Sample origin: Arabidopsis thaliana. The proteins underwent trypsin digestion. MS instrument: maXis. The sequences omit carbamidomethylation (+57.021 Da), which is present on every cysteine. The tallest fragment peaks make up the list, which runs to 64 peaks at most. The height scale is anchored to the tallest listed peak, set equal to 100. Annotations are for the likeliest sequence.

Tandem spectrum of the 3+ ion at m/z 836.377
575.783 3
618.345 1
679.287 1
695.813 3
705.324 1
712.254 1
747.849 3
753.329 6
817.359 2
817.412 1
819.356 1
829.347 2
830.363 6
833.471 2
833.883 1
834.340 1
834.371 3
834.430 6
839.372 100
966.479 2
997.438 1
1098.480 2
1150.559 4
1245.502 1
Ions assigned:
ion	m/z
y12 2+	575.78
y6	618.35
b14 2+	679.29
y15 2+	705.32
b8	829.35
y10	966.48
b10	997.44
b11	1098.48
y12	1150.56
What it could be: {"AGATHDEFPATN(+0.98)GSPSSSSSPSSSIK": "55%", "another sequence or form": "45%"}
Measured neutral mass: 2506.109 Da